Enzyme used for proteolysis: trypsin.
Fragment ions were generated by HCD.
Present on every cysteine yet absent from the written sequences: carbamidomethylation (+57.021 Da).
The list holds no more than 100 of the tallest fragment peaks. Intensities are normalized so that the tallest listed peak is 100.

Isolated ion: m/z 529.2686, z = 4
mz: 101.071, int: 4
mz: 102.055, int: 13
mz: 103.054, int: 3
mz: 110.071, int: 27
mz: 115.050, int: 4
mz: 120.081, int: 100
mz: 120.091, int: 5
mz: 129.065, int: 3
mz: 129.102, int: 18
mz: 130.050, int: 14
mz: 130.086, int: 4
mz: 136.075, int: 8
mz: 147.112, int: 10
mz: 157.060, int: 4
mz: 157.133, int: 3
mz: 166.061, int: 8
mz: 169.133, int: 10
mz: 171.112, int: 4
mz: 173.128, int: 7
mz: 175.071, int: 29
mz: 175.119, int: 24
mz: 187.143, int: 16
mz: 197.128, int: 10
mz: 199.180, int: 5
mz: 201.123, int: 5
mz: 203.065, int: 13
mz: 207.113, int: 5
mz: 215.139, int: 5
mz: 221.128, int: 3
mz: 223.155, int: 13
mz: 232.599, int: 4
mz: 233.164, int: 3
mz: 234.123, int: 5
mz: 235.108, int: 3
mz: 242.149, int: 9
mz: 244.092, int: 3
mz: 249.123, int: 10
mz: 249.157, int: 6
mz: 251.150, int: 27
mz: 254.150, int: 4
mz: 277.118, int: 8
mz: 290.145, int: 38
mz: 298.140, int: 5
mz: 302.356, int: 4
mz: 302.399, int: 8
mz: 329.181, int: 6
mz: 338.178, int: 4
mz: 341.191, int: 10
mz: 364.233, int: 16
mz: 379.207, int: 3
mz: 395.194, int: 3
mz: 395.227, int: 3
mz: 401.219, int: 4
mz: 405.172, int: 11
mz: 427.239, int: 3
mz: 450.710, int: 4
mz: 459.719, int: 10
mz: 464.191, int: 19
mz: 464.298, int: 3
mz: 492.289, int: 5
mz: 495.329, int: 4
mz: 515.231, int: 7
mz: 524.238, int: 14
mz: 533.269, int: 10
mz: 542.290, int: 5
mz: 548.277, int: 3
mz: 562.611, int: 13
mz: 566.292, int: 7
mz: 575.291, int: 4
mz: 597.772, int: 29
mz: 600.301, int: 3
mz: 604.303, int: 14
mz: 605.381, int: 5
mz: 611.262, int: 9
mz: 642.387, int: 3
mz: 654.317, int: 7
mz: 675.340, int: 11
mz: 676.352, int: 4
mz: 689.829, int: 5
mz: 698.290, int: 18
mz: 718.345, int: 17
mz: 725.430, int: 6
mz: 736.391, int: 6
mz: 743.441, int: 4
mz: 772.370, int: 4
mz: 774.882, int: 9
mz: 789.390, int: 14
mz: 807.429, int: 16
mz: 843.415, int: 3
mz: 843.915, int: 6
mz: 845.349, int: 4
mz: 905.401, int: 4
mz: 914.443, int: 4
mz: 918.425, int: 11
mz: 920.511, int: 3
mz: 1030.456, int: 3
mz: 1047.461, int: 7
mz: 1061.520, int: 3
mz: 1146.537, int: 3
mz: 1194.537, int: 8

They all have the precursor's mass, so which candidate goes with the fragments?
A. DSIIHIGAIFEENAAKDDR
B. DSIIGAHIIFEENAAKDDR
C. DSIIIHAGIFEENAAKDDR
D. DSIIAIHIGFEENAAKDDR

Choose A, DSIIHIGAIFEENAAKDDR.

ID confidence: very high
Matched peaks: 101.07 [int GA-CO], 102.06 [imm E], 110.07 [imm H], 120.08 [imm F], 129.07 [int GA], 171.11 [int IG], 173.13 [int SI-CO], 175.07 [a2], 175.12 [y1], 201.12 [int SI], 203.07 [b2], 223.16 [int IH-CO], 242.15 [int IGA], 244.09 [int EN], 249.12 [int FE-CO], 251.15 [int IH], 277.12 [int FE], 290.15 [y2], 298.14 [b3-H2O], 338.18 [y6²⁺], 364.23 [int IIH], 379.21 [int HIGA], 395.19 [y7²⁺], 405.17 [y3], 450.71 [y8-H2O²⁺], 459.72 [y8²⁺], 515.23 [y9-H2O²⁺], 524.24 [y9²⁺], 533.27 [y4], 548.28 [b5-H2O], 562.61 [y15³⁺], 566.29 [b5], 597.77 [y10²⁺], 600.30 [y16³⁺], 604.30 [y5], 654.32 [y11²⁺], 675.34 [y6], 676.35 [y6 iso1], 689.83 [y12²⁺], 718.35 [y13²⁺], 736.39 [b7], 774.88 [y14²⁺], 789.39 [y7], 807.43 [b8], 843.42 [y15²⁺], 843.92 [y15²⁺ iso1], 918.43 [y8], 920.51 [b9], 1030.46 [y9-NH3], 1047.46 [y9], 1194.54 [y10]